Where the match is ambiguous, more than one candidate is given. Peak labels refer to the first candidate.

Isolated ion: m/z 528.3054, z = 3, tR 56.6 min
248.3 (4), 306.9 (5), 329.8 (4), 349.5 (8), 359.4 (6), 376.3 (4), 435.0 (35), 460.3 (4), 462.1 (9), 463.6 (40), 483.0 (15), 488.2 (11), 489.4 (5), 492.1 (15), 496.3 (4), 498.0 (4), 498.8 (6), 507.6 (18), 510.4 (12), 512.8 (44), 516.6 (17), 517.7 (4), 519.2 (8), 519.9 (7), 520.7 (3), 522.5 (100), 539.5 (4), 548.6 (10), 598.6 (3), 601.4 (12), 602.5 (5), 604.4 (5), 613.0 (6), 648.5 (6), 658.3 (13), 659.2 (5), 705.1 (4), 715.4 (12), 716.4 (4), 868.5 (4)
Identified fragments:
359.4 → y3
435.0 → y7(2+)
460.3 → b2
463.6 → y8(2+)
483.0 → b7-18(2+)
488.2 → y4
492.1 → b7(2+)
522.5 → precursor-18(3+)
548.6 → b8(2+)
601.4 → y5
602.5 → y5 13C
613.0 → b9(2+)
648.5 → b10(2+)
658.3 → b4
659.2 → b4 13C
705.1 → b11(2+)
715.4 → b5
716.4 → b5 13C
868.5 → y7
Call: (+229.16)-TEPTGPK(+42.01)LEALR
Assignment confidence: high, 99%
Monoisotopic mass: 1581.8929 Da | Precursor error: +0.9 ppm | Bonds covered: 8 of 11 | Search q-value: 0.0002 | From protein: Nuclear mitotic apparatus protein 1 (NUMA1, Q14980) | Location: 1115-1126 | Species: Homo sapiens | Neutral mass: 1581.894 Da | Order taken from the database: T1-E2, P3-T4, P6-K7

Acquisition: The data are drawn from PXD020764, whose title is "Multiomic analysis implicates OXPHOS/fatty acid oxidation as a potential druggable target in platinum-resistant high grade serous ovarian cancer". The origin of the sample is Homo sapiens. Paired high grade serous ovarian cancer cell lines taken from three patients before and after acquiring platinum resistance were treated with carboplatin (8 and 24 hours) or vehicle, in biological triplicate, and profiled by multiomics to find pathways linked to resistance. These runs are the acetylome of the cell lines, multiplexed as six TMT-10plex groups, each with a pooled bridge channel. The sample: material: cells; health: high grade serous ovarian cancer; extract: acetyl-lysine peptide enrichment (acetylome); multiplexed conditions: cell line pairs (platinum-sensitive and resistant), carboplatin 8 h, 24 h or vehicle, plus bridge channel. Enzymatic digestion was performed using trypsin. Acquisition: CID on Orbitrap Fusion. Expect fragment mass errors of up to 0.5 m/z.